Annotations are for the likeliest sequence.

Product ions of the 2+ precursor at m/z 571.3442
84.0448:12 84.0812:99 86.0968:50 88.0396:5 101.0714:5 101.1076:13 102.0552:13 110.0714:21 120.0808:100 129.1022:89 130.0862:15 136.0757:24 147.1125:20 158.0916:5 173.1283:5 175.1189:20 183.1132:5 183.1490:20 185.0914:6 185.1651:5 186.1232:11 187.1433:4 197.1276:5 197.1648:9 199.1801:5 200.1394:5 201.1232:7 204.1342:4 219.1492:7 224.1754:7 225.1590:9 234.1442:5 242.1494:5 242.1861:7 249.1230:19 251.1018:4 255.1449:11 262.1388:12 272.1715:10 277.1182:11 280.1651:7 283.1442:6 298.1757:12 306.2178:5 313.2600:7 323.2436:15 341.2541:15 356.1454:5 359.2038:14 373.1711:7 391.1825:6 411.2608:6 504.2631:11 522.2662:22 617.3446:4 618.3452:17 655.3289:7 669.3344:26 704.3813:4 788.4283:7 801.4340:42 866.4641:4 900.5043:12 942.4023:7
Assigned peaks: E-H2O immonium (84.0448) | K-NH3 immonium (84.0812) | L/I immonium (86.0968) | D immonium (88.0396) | a1 (101.1076) | E immonium (102.0552) | y1-H2O (129.1022) | y1-NH3 (130.0862) | y1 (147.1125) | b2-H2O (224.1754) | b2-NH3 (225.1590) | b2 (242.1861) | y2 (262.1388) | int(PSL-H2O) (280.1651) | int(PSL) (298.1757) | a3 (313.2600) | b3-H2O (323.2436) | b3 (341.2541) | y3-H2O (373.1711) | y3 (391.1825) | int(PSLL) (411.2608) | y4 (504.2631) | y5 (617.3446) | int(PSLLED) (655.3289) | y6 (704.3813) | y7 (801.4340) | y8 (900.5043)
First choice: KLVPSLLEDK (very high)
PTMs: none; Calculated mass: 1140.6754 Da; Bonds covered: 8 of 9; Protein match: Glycine N-acyltransferase-like protein (Gm4952, Q5FW57); Species: Mus musculus; Neutral mass: 1140.674 Da; Order taken from the database: K1-L2
Probable second peptide in the scan: KPEEVDDEVFYSPR, charge 3, m/z 570.61; its peaks: y1 (175.1189) | y2 (272.1715) | y3 (359.2038) | y4 (522.2662) | y5 (669.3344) | b8 (942.4023)

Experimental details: The biological material was derived from Mus musculus. Experimental condition: strain: C57BL/6; material: liver; health: healthy adult male; extract: tryptic and Lys-C peptides. The peptides come from proteins digested with trypsin. These spectra were measured on Q Exactive.